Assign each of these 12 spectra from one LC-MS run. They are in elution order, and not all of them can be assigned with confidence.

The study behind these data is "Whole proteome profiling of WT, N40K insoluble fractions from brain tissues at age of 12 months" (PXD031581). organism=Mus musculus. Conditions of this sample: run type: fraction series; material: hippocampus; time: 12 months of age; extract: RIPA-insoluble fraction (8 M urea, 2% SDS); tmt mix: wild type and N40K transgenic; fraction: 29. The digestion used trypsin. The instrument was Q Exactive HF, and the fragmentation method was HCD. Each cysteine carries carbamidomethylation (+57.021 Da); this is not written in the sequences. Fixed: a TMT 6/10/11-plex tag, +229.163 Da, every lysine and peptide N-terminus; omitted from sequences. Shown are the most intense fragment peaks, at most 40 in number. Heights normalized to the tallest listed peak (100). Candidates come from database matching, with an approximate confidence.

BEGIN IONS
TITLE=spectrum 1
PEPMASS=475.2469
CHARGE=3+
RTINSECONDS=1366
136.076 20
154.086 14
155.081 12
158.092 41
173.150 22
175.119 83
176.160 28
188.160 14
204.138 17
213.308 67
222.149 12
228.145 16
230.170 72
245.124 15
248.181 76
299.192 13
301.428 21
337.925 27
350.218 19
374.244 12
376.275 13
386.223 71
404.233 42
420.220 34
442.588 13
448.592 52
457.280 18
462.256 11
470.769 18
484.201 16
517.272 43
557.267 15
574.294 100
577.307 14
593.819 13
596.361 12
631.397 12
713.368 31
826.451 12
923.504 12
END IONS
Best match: SS[Phospho]PLRGPGTSR [60%]; S[Phospho]SPLRGPGTSR [40%]
Interpreted peaks, taking the likeliest candidate: 175.119 (y1) | 420.220 (y4) | 517.272 (y5) | 574.294 (y6) | 470.769 (y9++) | 484.201 (b2) | 158.092 (y1-NH3) | 245.124 (y2-NH3) | 557.267 (y6-NH3) | 713.368 (y7-NH3) | 826.451 (y8-NH3) | 923.504 (y9-NH3) | 462.256 (y9-NH3++) | 386.223 (b2-H3PO4) | 596.361 (b4-H3PO4) | 442.588 (precursor-H3PO4+++) | 155.081 (internal GP) | 230.170 (cleaved tag)

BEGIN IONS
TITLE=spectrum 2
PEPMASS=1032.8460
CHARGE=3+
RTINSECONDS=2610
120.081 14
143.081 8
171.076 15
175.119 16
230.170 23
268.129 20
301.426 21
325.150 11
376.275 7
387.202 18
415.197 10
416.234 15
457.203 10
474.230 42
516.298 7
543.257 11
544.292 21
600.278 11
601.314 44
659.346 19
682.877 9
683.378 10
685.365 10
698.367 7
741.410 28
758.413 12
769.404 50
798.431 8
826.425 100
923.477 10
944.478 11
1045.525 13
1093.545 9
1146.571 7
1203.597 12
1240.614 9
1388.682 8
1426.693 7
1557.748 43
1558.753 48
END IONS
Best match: DAQGQPQSVPIEGDENEVTVPGLESNR with an M+2 precursor [45%]; DAQGPQQSVPIEGDENEVTVPGLESNR with an M+2 precursor [10%]
Interpreted peaks, taking the likeliest candidate: 175.119 (y1) | 416.234 (b2) | 544.292 (b3) | 601.314 (b4) | 826.425 (b6) | 516.298 (a3) | 798.431 (a6) | 230.170 (cleaved tag)

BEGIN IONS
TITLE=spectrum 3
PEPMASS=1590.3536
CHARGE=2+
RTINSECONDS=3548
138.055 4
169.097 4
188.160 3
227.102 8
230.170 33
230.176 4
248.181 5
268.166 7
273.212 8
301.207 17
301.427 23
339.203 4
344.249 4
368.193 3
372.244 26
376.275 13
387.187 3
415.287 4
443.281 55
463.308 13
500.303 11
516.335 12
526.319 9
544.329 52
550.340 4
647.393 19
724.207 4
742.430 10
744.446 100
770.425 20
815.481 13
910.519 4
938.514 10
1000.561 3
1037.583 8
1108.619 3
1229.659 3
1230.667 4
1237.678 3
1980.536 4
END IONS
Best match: AAATPEPAVAQPDSTALEGATGQAPPSSK with an M+1 precursor [80%]; AAATPEPAVAQ[Deamidated]PDSTALEGATGQAPPSSK [5%]
Interpreted peaks, taking the likeliest candidate: 376.275 (y1) | 463.308 (y2) | 550.340 (y3) | 647.393 (y4) | 744.446 (y5) | 815.481 (y6) | 1000.561 (y8) | 1229.659 (y11) | 301.207 (b1) | 372.244 (b2) | 443.281 (b3) | 544.329 (b4) | 770.425 (b6) | 938.514 (b8) | 1037.583 (b9) | 1108.619 (b10) | 526.319 (b4-H2O) | 273.212 (a1) | 344.249 (a2) | 415.287 (a3) | 516.335 (a4) | 742.430 (a6) | 910.519 (a8) | 169.097 (internal PA) | 227.102 (internal PE) | 268.166 (internal PAV) | 339.203 (internal PAVA) | 230.170 (cleaved tag) | 1230.667 (y11 iso1)

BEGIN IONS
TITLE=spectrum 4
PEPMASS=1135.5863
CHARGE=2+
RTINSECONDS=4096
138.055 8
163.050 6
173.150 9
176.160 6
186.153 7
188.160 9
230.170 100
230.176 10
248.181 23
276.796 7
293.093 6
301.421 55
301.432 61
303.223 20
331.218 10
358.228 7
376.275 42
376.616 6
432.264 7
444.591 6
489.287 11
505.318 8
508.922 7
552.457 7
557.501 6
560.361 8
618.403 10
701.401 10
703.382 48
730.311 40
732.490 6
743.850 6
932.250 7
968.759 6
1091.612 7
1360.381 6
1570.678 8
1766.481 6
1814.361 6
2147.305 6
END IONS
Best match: TTGVDAGSEMGSTDILEK with an M+1 precursor [90%]
Interpreted peaks: 376.275 (y1) | 505.318 (y2) | 618.403 (y3) | 1091.612 (y8) | 331.218 (b1) | 432.264 (b2) | 489.287 (b3) | 703.382 (b5) | 303.223 (a1) | 230.170 (cleaved tag)

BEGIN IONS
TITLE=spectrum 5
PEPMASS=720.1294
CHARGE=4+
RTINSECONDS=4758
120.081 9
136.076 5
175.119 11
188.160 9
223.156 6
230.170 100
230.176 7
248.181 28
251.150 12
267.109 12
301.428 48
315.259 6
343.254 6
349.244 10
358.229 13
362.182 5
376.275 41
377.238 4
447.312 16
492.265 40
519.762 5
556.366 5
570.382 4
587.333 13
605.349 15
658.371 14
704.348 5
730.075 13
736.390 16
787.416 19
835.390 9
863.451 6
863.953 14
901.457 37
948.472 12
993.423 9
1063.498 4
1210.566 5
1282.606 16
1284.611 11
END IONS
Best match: QASAAENHIHELEEALAGERDK with an M+1 precursor [90%]
Interpreted peaks: 376.275 (y1) | 863.451 (y13++) | 358.229 (b1) | 587.333 (b4) | 658.371 (b5) | 787.416 (b6) | 901.457 (b7) | 519.762 (b8++) | 230.170 (cleaved tag) | 863.953 (y13++ iso1)

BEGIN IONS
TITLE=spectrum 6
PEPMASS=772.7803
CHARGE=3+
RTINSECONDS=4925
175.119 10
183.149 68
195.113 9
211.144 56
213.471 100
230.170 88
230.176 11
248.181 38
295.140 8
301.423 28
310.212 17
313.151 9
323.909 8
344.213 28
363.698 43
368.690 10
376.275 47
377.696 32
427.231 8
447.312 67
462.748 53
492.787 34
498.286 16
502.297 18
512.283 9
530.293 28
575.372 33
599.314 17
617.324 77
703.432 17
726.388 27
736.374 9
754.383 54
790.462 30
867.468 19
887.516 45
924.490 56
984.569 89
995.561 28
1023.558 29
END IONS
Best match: NWSHLGVPIVPPSQQAK [99%]
Interpreted peaks: 376.275 (y1) | 447.312 (y2) | 575.372 (y3) | 703.432 (y4) | 790.462 (y5) | 887.516 (y6) | 984.569 (y7) | 492.787 (y7++) | 344.213 (b1) | 530.293 (b2) | 617.324 (b3) | 754.383 (b4) | 377.696 (b4++) | 867.468 (b5) | 924.490 (b6) | 462.748 (b6++) | 1023.558 (b7) | 512.283 (b7++) | 599.314 (b3-H2O) | 736.374 (b4-H2O) | 368.690 (b4-H2O++) | 502.297 (a2) | 726.388 (a4) | 995.561 (a7) | 183.149 (internal PI-CO) | 195.113 (internal PP) | 211.144 (internal PI) | 295.140 (internal PSQ-H2O) | 310.212 (internal VPI) | 313.151 (internal PSQ) | 230.170 (cleaved tag)

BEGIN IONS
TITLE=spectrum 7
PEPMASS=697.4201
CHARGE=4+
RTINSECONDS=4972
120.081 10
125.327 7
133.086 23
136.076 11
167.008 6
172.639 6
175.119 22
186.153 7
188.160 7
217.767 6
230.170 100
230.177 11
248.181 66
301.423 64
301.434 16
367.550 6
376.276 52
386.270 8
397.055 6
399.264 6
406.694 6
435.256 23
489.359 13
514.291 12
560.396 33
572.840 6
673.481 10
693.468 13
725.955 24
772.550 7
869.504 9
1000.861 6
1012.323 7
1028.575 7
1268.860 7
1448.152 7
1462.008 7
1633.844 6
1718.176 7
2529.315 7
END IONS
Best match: RPISADSAIM[Oxidation]NPASKVIALK with an M+1 precursor [60%]; RPISADSAIMNP[Oxidation]ASKVIALK with an M+1 precursor [20%]
Interpreted peaks, taking the likeliest candidate: 376.276 (y1) | 489.359 (y2) | 560.396 (y3) | 673.481 (y4) | 772.550 (y5) | 386.270 (b1) | 869.504 (b6) | 435.256 (b6++) | 514.291 (b8++) | 230.170 (cleaved tag)

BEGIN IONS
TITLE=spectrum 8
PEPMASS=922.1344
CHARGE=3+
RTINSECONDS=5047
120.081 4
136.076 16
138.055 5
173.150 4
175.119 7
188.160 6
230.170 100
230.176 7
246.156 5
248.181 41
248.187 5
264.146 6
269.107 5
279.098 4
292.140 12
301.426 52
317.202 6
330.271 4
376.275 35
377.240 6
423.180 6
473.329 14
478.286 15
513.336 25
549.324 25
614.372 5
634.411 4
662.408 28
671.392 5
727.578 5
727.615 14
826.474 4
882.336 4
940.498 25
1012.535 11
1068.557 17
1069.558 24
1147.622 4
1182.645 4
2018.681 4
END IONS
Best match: FTAIYDAGIPGHMCNGQWHK with an M+3 precursor [85%]
Interpreted peaks: 376.275 (y1) | 513.336 (y2) | 377.240 (b1) | 478.286 (b2) | 549.324 (b3) | 662.408 (b4) | 940.498 (b6) | 1068.557 (b8) | 634.411 (a4) | 292.140 (internal PGH) | 423.180 (internal PGHM) | 120.081 (F immonium) | 136.076 (Y immonium) | 230.170 (cleaved tag) | 1069.558 (b8 iso1)

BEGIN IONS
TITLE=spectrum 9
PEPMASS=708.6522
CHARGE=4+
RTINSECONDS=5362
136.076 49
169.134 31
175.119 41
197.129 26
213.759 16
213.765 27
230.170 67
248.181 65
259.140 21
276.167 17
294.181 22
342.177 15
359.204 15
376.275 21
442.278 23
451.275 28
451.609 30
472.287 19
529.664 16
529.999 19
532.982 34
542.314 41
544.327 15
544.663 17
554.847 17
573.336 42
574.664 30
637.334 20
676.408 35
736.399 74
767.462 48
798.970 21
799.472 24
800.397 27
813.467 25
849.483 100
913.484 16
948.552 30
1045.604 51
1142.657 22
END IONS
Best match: GDRLPKPELCPPVLYTLM[Oxidation]TR with an M+1 precursor [85%]
Interpreted peaks: 175.119 (y1) | 276.167 (y2) | 637.334 (y5) | 800.397 (y6) | 913.484 (y7) | 676.408 (b8++) | 451.275 (b8+++) | 542.314 (b10+++) | 574.664 (b11+++) | 259.140 (y2-NH3) | 359.204 (y3-CH4SO) | 472.287 (y4-CH4SO) | 573.336 (y5-CH4SO) | 736.399 (y6-CH4SO) | 849.483 (y7-CH4SO) | 948.552 (y8-CH4SO) | 1045.604 (y9-CH4SO) | 1142.657 (y10-CH4SO) | 554.847 (b6-NH3++) | 294.181 (internal PPV) | 136.076 (Y immonium) | 230.170 (cleaved tag) | 451.609 (b8+++ iso1)

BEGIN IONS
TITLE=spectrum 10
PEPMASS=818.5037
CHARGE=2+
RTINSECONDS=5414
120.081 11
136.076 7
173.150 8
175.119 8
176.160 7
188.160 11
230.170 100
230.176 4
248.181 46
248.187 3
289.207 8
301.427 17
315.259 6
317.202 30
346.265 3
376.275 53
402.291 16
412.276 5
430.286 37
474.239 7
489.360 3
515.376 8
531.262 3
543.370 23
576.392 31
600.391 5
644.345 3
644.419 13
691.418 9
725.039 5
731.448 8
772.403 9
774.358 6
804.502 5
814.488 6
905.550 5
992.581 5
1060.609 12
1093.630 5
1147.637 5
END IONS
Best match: SLLTSTIN[Deamidated]SIK [99%]
Interpreted peaks: 376.275 (y1) | 489.360 (y2) | 576.392 (y3) | 691.418 (y4) | 804.502 (y5) | 905.550 (y6) | 992.581 (y7) | 1093.630 (y8) | 317.202 (b1) | 430.286 (b2) | 543.370 (b3) | 644.419 (b4) | 731.448 (b5) | 1060.609 (b8) | 1147.637 (b9) | 412.276 (b2-H2O) | 814.488 (b6-H2O) | 289.207 (a1) | 402.291 (a2) | 515.376 (a3) | 230.170 (cleaved tag)

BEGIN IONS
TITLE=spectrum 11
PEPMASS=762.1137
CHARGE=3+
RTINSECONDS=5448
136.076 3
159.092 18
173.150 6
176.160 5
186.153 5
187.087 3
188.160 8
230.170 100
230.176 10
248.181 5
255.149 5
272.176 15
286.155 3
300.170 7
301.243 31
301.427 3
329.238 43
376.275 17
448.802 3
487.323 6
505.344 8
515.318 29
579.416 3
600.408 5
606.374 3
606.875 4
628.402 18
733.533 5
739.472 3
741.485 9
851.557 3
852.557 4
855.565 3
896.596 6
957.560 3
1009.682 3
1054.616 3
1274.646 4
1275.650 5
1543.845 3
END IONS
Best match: VWILTDDSDIYKK with an M+1 precursor [99%]
Interpreted peaks: 376.275 (y1) | 733.533 (y2) | 896.596 (y3) | 448.802 (y3++) | 1009.682 (y4) | 505.344 (y4++) | 606.374 (y6++) | 329.238 (b1) | 515.318 (b2) | 628.402 (b3) | 741.485 (b4) | 957.560 (b6) | 1274.646 (b9) | 301.243 (a1) | 487.323 (a2) | 600.408 (a3) | 272.176 (internal WI-CO) | 300.170 (internal WI) | 136.076 (Y immonium) | 159.092 (W immonium) | 230.170 (cleaved tag) | 606.875 (y6++ iso1) | 1275.650 (b9 iso1)

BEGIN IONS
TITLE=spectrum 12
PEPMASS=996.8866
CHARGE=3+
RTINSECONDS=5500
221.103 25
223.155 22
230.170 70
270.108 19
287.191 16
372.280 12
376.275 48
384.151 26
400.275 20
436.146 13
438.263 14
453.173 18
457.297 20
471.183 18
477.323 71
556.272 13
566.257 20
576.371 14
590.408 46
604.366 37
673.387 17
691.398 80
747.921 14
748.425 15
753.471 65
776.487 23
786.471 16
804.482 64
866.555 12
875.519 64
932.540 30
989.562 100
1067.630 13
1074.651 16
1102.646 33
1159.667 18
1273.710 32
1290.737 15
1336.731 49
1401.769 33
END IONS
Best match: GLGFSIAGGIGNQHIPGDNSIYITK with an M+1 precursor [99%]
Interpreted peaks: 376.275 (y1) | 477.323 (y2) | 590.408 (y3) | 753.471 (y4) | 866.555 (y5) | 1067.630 (y7) | 1336.731 (y10) | 287.191 (b1) | 400.275 (b2) | 457.297 (b3) | 604.366 (b4) | 691.398 (b5) | 804.482 (b6) | 875.519 (b7) | 932.540 (b8) | 989.562 (b9) | 1102.646 (b10) | 1159.667 (b11) | 1273.710 (b12) | 1401.769 (b13) | 673.387 (b5-H2O) | 786.471 (b6-H2O) | 372.280 (a2) | 576.371 (a4) | 776.487 (a6) | 1074.651 (a10) | 270.108 (internal PGD) | 384.151 (internal PGDN) | 471.183 (internal PGDNS) | 230.170 (cleaved tag)